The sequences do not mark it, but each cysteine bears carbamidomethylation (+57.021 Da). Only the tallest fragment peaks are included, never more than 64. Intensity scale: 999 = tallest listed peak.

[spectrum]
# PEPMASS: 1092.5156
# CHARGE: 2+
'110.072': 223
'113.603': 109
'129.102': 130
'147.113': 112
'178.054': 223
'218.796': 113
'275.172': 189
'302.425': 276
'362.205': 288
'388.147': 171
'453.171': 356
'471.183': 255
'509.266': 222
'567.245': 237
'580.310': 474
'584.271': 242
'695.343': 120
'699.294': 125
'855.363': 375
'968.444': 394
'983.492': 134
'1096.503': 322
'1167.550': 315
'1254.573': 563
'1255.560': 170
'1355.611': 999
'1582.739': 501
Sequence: DGNTTLNLTSAQLCDAFSGAK - almost certain, 99%
Mods: only the fixed ones
Error: +0.1 ppm
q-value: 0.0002
Measured neutral mass: 2183.017 Da
Assignments: 129.10 y1-H2O | 147.11 y1 | 275.17 y3 | 362.21 y4 | 388.15 b4 | 471.18 b5-H2O | 509.27 y5 | 580.31 y6 | 584.27 y11 2+ | 695.34 y7 | 699.29 b7-NH3 | 855.36 y8 | 968.44 y9 | 1096.50 y10 | 1167.55 y11 | 1254.57 y12 | 1355.61 y13 | 1582.74 y15

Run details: The proteins had been digested by trypsin. MS instrument: Orbitrap Fusion. Fragments with a clear isotope pattern were recalculated as singly charged ions.